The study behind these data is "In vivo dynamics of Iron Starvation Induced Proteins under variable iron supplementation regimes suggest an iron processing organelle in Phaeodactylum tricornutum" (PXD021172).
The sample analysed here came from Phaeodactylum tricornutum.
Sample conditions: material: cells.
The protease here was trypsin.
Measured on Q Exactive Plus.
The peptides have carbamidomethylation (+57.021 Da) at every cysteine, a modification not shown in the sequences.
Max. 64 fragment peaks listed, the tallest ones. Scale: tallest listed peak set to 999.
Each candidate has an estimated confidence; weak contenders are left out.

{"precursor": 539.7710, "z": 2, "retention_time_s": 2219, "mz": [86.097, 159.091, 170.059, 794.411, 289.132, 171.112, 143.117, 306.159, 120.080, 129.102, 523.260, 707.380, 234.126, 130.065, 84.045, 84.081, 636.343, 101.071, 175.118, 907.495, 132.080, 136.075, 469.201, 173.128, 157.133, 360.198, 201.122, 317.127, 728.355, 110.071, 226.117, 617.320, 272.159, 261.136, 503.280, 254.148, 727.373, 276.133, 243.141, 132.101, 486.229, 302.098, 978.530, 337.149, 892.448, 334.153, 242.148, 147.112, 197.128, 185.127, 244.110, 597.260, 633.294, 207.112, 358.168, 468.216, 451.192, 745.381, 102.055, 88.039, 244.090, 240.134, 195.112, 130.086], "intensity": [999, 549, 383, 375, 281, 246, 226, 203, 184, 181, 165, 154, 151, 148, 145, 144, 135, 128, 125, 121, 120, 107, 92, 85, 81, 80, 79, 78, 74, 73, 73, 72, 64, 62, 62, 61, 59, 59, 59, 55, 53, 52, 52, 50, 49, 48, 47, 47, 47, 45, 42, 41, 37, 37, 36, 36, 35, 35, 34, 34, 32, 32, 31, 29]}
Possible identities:
1. WFQNKDQL: 99%
Calculated mass: 1077.5243 Da
Error: +2.9 ppm
Protein match: Formate/nitrite transporter (PHATRDRAFT_46427, B7G163)
Species: Phaeodactylum tricornutum
Peaks accounted for:
84.045 → immonium Q-NH3
84.081 → immonium K-NH3
86.097 → immonium L/I
88.039 → immonium D
101.071 → immonium Q
120.080 → immonium F
132.101 → y1
159.091 → immonium W
242.148 → y2-H2O
243.141 → y4-H2O++
306.159 → a2
334.153 → b2
358.168 → int(NKD)
486.229 → int(QNKD)
503.280 → y4
617.320 → y5
727.373 → y6-H2O
728.355 → y6-NH3
745.381 → y6
892.448 → y7